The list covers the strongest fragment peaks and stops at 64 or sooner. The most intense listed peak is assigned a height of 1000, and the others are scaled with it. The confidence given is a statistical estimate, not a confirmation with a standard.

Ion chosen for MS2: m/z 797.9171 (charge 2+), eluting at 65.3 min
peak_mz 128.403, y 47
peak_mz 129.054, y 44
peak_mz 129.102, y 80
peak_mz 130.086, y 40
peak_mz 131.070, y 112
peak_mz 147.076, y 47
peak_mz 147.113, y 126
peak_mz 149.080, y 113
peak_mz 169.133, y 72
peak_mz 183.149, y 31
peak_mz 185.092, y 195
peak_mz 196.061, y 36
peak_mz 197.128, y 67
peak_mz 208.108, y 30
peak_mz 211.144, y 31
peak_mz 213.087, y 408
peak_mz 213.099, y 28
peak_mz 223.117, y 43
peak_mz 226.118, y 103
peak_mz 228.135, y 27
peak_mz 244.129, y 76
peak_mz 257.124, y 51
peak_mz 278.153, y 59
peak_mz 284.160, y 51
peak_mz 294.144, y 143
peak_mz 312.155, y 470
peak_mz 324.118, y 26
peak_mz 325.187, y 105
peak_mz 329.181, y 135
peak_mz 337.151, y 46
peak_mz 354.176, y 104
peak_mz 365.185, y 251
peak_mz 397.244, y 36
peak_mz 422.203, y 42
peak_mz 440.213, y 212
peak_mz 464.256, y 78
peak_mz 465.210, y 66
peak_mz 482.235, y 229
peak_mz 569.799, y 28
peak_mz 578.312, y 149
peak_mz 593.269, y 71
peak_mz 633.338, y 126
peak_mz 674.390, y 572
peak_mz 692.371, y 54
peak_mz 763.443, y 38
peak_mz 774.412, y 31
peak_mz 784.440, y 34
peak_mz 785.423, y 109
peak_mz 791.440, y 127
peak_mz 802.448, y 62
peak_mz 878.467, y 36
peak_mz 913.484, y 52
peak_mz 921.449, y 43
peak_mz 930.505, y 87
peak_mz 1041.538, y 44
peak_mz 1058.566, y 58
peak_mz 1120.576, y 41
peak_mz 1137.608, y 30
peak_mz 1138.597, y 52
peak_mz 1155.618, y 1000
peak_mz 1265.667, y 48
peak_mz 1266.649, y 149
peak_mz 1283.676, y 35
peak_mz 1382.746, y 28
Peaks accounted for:
147.113  y1 +K
278.153  y2 +M
365.185  y3 +S
464.256  y4 +V
674.390  y6 +PL
802.448  y7 +Q
930.505  y8 +Q
1058.566  y9 +Q
1155.618  y10 +P
578.312  y10++
1283.676  y11 +Q
1382.746  y12 +V
213.087  b2 +DP
312.155  b3 +V
440.213  b4 +Q
921.449  b8
129.102  y1-H2O
130.086  y1-NH3
784.440  y7-H2O
785.423  y7-NH3
913.484  y8-NH3
1041.538  y9-NH3
1137.608  y10-H2O
1138.597  y10-NH3
569.799  y10-NH3++
1265.667  y11-H2O
1266.649  y11-NH3
633.338  y11-H2O++
294.144  b3-H2O
422.203  b4-H2O
185.092  a2
284.160  a3
169.133  int. PV-CO
183.149  int. PL-CO
197.128  int. PV
211.144  int. PL
226.118  int. QP
228.135  int. VQ
257.124  int. QQ
325.187  int. PVQ
354.176  int. QPQ
397.244  int. PLVS
482.235  int. QPQQ
692.371  int. PQQQPL
Rank 1: DPVQPQQQPLVSMK (near certain)
Modifications: none; Precursor error: +0.7 ppm; Backbone bonds with an ion: 11 of 13; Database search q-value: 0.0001; Precursor neutral mass: 1593.820 Da; Order not fixed by the main ion series: D1-P2, P9-L10

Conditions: The sample analysed here came from Marchantia polymorpha. Proteins were digested with trypsin. Instrument: Orbitrap Exploris 480; fragmentation: HCD.